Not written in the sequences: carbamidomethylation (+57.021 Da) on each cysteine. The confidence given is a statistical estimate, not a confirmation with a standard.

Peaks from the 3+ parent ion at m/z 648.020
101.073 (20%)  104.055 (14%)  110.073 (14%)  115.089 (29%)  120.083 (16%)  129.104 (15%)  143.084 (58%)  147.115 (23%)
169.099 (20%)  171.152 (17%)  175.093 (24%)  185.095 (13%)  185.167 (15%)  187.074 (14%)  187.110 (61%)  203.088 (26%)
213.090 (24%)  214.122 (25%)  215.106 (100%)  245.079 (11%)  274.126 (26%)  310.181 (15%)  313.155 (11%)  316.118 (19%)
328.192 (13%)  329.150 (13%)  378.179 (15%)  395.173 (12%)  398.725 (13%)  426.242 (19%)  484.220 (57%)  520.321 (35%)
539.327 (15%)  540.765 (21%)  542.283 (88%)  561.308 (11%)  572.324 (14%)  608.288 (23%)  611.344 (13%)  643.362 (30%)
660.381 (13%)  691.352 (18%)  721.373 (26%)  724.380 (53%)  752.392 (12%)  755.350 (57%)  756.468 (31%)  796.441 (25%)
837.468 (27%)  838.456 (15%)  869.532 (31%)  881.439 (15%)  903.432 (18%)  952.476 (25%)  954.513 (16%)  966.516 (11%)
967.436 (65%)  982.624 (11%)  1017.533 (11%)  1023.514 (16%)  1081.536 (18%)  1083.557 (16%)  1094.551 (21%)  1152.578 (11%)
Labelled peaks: -
ID: no peptide assigned
Observed mass: 1941.038 Da

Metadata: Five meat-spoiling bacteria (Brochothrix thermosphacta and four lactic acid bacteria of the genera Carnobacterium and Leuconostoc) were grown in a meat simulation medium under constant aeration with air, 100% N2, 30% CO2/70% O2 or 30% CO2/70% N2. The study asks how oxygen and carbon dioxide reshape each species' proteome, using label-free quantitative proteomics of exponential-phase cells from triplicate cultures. Recorded for this sample: material: bacterial cells; medium: meat simulation medium; time: exponential growth phase. The enzyme used for digestion was trypsin. Spectra were recorded on Q Exactive HF-X using HCD fragmentation.